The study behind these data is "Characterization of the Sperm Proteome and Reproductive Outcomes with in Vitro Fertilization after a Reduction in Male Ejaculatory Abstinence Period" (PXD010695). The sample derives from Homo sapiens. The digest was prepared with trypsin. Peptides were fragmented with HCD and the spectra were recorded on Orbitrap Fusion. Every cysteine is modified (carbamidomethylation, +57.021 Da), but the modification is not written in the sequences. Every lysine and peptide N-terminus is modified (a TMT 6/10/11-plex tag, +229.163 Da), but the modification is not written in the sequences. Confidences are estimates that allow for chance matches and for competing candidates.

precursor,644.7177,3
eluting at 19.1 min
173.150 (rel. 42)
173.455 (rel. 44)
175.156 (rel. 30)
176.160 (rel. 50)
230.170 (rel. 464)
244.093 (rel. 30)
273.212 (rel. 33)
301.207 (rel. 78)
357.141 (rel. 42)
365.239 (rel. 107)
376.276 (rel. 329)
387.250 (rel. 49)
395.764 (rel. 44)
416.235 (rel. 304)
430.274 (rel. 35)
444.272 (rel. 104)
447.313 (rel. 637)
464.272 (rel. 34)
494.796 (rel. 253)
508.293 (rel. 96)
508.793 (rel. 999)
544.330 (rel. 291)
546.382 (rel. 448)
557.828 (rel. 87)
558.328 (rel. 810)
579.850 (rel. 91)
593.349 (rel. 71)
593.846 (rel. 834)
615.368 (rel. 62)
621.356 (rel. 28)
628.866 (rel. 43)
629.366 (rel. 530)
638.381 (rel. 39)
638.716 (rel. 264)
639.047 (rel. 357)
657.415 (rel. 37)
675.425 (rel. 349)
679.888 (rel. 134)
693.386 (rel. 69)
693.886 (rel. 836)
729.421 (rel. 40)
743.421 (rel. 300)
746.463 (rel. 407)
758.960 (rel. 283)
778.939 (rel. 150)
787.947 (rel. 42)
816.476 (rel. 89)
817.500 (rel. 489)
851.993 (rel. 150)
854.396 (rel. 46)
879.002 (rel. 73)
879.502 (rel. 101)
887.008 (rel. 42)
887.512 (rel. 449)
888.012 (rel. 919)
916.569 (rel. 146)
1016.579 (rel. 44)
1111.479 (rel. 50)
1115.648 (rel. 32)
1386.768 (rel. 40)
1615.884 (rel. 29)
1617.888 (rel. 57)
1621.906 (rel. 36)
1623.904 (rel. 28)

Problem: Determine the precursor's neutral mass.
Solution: Using (m/z − 1.00728) × 3, the mass is 1931.131 Da.

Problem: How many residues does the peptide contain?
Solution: 12 residues in total.

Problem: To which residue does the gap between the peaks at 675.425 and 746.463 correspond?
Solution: The residue mass of alanine (A) is 71.037, which matches the gap of 71.038.

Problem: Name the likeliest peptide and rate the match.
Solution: ADKNEVAAEVAK
Probability: 0.99
Not ruled out: none close

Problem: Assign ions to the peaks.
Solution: 376.28 -> y1 +K, 447.31 -> y2 +A, 546.38 -> y3 +V, 675.43 -> y4 +E, 746.46 -> y5 +A, 817.50 -> y6 +A, 916.57 -> y7 +V, 758.96 -> y10²⁺ +KNE, 816.48 -> y11²⁺ +D, 301.21 -> b1 +A, 416.24 -> b2 +D, 387.25 -> b3²⁺ +K, 444.27 -> b4²⁺ +N, 1016.58 -> b5 +E, 508.79 -> b5²⁺, 1115.65 -> b6 +V, 558.33 -> b6²⁺, 593.85 -> b7²⁺ +A, 629.37 -> b8²⁺ +A, 1386.77 -> b9 +E, 693.89 -> b9²⁺, 743.42 -> b10²⁺ +V, 778.94 -> b11²⁺ +A, 657.42 -> y4-H2O, 273.21 -> a1, 638.72 -> p-H2O³⁺, 639.05 -> p-NH3³⁺, 244.09 -> int(NE), 230.17 -> intact tag